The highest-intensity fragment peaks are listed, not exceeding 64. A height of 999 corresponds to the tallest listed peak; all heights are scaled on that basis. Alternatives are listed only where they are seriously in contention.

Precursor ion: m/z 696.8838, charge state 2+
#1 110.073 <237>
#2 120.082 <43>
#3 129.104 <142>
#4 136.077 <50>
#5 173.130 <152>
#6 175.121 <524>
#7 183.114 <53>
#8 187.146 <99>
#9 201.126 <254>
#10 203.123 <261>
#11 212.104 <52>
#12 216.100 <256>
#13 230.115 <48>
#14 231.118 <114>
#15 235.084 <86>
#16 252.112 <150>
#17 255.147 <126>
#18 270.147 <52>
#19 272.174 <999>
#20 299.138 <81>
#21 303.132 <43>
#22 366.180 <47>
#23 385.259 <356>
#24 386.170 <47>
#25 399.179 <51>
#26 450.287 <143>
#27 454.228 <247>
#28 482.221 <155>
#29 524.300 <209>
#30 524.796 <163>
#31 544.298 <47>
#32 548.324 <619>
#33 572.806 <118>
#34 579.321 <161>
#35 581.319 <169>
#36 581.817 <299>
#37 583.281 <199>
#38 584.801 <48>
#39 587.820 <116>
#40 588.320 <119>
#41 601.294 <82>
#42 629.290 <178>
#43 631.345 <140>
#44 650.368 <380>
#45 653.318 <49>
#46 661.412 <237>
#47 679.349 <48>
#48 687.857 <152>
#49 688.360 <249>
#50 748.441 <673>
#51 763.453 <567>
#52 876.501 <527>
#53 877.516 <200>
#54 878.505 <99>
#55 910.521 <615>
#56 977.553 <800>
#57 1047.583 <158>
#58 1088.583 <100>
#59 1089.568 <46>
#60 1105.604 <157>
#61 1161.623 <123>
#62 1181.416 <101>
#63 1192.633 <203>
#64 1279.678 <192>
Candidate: ISSQTQSIYIPR
Confidence in the match: 0.99
Molecular formula: C61H101N17O20
Precursor error: +8.7 ppm
Matched intensity: 51%
Species: Homo sapiens
Precursor neutral mass: 1391.753 Da
Stretches of unproven order: none
Peak identities:
#1 110.073 <237> [unknown]
#2 120.082 <43> [unknown]
#3 129.104 <142> [unknown]
#4 136.077 <50> [imm. Y]
#5 173.130 <152> [a2]
#6 175.121 <524> [y1]
#7 183.114 <53> [b2-H2O]
#8 187.146 <99> [unknown]
#9 201.126 <254> [b2]
#10 203.123 <261> [unknown]
#11 212.104 <52> [int QT-H2O]
#12 216.100 <256> [int SQ]
#13 230.115 <48> [int QT]
#14 231.118 <114> [unknown]
#15 235.084 <86> [unknown]
#16 252.112 <150> [unknown]
#17 255.147 <126> [y2-NH3]
#18 270.147 <52> [b3-H2O]
#19 272.174 <999> [y2]
#20 299.138 <81> [unknown]
#21 303.132 <43> [int SSQ]
#22 366.180 <47> [unknown]
#23 385.259 <356> [y3]
#24 386.170 <47> [unknown]
#25 399.179 <51> [unknown]
#26 450.287 <143> [unknown]
#27 454.228 <247> [unknown]
#28 482.221 <155> [unknown]
#29 524.300 <209> [unknown]
#30 524.796 <163> [unknown]
#31 544.298 <47> [y9-H2O++]
#32 548.324 <619> [y4]
#33 572.806 <118> [unknown]
#34 579.321 <161> [unknown]
#35 581.319 <169> [unknown]
#36 581.817 <299> [unknown]
#37 583.281 <199> [unknown]
#38 584.801 <48> [unknown]
#39 587.820 <116> [y10-H2O++]
#40 588.320 <119> [y10-H2O++ 13C]
#41 601.294 <82> [unknown]
#42 629.290 <178> [unknown]
#43 631.345 <140> [unknown]
#44 650.368 <380> [unknown]
#45 653.318 <49> [unknown]
#46 661.412 <237> [y5]
#47 679.349 <48> [unknown]
#48 687.857 <152> [unknown]
#49 688.360 <249> [unknown]
#50 748.441 <673> [y6]
#51 763.453 <567> [unknown]
#52 876.501 <527> [y7]
#53 877.516 <200> [unknown]
#54 878.505 <99> [unknown]
#55 910.521 <615> [unknown]
#56 977.553 <800> [y8]
#57 1047.583 <158> [unknown]
#58 1088.583 <100> [y9-NH3]
#59 1089.568 <46> [unknown]
#60 1105.604 <157> [y9]
#61 1161.623 <123> [unknown]
#62 1181.416 <101> [unknown]
#63 1192.633 <203> [y10]
#64 1279.678 <192> [y11]

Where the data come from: Origin (species): Homo sapiens. Fragmentation used: HCD.